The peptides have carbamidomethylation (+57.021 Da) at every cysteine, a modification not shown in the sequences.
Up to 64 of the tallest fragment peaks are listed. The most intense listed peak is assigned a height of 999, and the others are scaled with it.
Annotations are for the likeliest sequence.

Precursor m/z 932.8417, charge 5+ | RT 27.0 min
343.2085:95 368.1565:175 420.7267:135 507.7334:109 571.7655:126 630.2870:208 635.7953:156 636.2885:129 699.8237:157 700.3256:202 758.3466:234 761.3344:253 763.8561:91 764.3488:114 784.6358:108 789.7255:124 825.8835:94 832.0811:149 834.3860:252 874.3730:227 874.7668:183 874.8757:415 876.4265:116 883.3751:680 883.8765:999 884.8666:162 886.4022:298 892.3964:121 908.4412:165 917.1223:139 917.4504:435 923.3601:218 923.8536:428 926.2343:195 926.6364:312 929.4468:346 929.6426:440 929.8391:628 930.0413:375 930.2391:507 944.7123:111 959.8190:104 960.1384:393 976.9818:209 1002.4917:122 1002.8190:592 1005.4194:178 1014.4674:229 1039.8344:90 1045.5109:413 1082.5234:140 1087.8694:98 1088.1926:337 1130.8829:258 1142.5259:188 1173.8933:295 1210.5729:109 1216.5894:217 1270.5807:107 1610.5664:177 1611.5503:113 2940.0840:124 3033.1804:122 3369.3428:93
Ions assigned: 420.7267 is y7++; 976.9818 is y19++; 917.1223 is y25+++; 959.8190 is y26+++ +Q; 1002.4917 is y27+++ +Q; 1045.5109 is y28+++ +Q[Deamidated]; 1088.1926 is y29+++ +Q; 1130.8829 is y30+++ +Q; 630.2870 is b5; 758.3466 is b6 +Q; 886.4022 is b7 +Q; 1014.4674 is b8 +Q; 507.7334 is b8++; 1142.5259 is b9 +Q; 571.7655 is b9++; 1270.5807 is b10 +Q; 635.7953 is b10++; 699.8237 is b11++ +Q; 763.8561 is b12++ +Q; 892.3964 is b14++ +Q[Deamidated]Q; 929.4468 is precursor-NH3^5; 700.3256 is b11++ isotope; 917.4504 is y25+++ isotope; 929.6426 is precursor-NH3^5 isotope; 929.8391 is precursor-NH3^5 2nd isotope; 930.0413 is precursor-NH3^5 3rd isotope
Peptide call: RSEEQQQQQQQQQ[Deamidated]QQQQQQQRPPPSSTSSSVADNNRPPSR (15%) or RSEEQQQQQQQQ[Deamidated]QQQQQQQQRPPPSSTSSSVADNNRPPSR (15%) or RSEEQQQQQQQQQQ[Deamidated]QQQQQQRPPPSSTSSSVADNNRPPSR (10%) or RSEEQQQQQQQQQQQQQQQQRPPPSSTSSSVADNNRPPSR via the M+1 peak (10%)
Neutral mass: 4659.172 Da

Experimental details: Biological source: Arabidopsis thaliana. Recorded for this sample: strain: Col-0; genotype: wild type; material: shoot; treatment: abscisic acid (ABA); dose: 50 µM; time: 90 min; extract: phosphopeptide enrichment (HAMMOC). Enzymatic digestion was performed using trypsin. Acquisition: HCD on Q Exactive.